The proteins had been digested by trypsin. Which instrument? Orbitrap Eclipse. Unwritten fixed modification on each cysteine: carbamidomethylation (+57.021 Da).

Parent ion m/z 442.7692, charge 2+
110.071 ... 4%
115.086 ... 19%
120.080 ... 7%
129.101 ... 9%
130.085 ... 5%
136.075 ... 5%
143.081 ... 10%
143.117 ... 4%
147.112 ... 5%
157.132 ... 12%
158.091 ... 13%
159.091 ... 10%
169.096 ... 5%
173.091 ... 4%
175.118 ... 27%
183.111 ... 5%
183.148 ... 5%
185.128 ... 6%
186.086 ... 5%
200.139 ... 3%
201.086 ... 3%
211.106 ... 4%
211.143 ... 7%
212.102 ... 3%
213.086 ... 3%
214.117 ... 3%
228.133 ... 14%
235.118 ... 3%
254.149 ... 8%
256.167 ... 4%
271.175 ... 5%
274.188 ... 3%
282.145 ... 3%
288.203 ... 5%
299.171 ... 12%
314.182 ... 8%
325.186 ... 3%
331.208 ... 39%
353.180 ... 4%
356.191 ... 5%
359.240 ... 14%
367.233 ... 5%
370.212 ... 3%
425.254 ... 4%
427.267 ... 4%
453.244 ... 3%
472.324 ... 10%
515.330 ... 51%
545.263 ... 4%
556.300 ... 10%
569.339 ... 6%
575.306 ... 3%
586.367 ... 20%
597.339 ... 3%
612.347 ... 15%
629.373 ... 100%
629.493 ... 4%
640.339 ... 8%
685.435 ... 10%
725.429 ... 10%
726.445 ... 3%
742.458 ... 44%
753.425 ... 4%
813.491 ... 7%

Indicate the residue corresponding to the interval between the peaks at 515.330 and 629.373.
Delta = 114.043; match: asparagine (N) (residue mass 114.043).

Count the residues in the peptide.
9 residues.

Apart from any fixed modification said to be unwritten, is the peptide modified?
None.

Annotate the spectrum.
{"115.086": "a2", "143.081": "b2", "157.132": "int(AL-CO)", "158.091": "y1-NH3", "175.118": "y1", "185.128": "int(AL)", "186.086": "int(NA)", "200.139": "int(LN-CO)", "228.133": "int(LN)", "256.167": "b3", "274.188": "y2", "299.171": "int(ALN)", "314.182": "y3-NH3", "331.208": "y3", "353.180": "b4-NH3", "356.191": "int(NALG)", "370.212": "b4", "427.267": "y4-NH3", "515.330": "y5", "612.347": "y6-NH3", "629.373": "y6", "725.429": "y7-NH3", "742.458": "y7", "813.491": "y8"}

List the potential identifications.
  AALNALGVR [99%]
Further peaks fit a co-eluting peptide: EAVNLALR (2+, m/z 443.26): b2 201.086, y2 288.203, y3 359.240, y4 472.324, y5 586.367, y6 685.435